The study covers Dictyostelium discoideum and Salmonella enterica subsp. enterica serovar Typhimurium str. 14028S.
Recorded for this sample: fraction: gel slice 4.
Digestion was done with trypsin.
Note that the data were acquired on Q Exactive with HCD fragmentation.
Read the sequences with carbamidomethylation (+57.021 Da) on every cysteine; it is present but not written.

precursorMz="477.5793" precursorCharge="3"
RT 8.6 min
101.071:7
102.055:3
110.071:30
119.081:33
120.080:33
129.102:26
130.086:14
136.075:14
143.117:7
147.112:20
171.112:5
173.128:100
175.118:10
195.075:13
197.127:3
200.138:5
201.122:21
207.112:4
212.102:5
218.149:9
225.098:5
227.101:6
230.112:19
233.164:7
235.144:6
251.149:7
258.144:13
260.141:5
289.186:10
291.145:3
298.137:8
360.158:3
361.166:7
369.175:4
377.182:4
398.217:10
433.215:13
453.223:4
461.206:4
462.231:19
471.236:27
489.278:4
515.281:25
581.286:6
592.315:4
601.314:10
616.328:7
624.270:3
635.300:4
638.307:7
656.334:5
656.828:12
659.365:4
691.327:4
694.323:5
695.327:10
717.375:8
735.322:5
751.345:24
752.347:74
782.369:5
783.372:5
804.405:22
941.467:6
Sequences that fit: {"TQFLHSTTPEAAK": 0.99}
Chemical formula: C63H99N17O21; Calculated monoisotopic mass: 1429.7201 Da; Precursor error: -2.8 ppm; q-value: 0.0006; Source protein: Unclassified GTPase (DDB_G0294292, Q54AQ0); Taxon: Dictyostelium discoideum; Precursor neutral mass: 1429.716 Da
Ion assignments: [(101.071, "immonium Q"), (102.055, "immonium E"), (110.071, "immonium H"), (120.080, "immonium F"), (129.102, "y1-H2O"), (130.086, "y1-NH3"), (147.112, "y1"), (200.138, "y2-H2O"), (201.122, "y2-NH3"), (212.102, "b2-H2O"), (218.149, "y2"), (225.098, "int. HS"), (227.101, "int. PE"), (230.112, "b2"), (251.149, "int. LH"), (258.144, "y5++"), (289.186, "y3"), (298.137, "int. PEA"), (360.158, "b3-NH3"), (369.175, "int. PEAA"), (377.182, "b3"), (398.217, "int. FLH"), (462.231, "y9-H2O++"), (471.236, "y9++"), (515.281, "y5"), (601.314, "y11++"), (616.328, "y6"), (656.334, "y12-H2O++"), (656.828, "y12-NH3++"), (717.375, "y7"), (804.405, "y8"), (941.467, "y9")]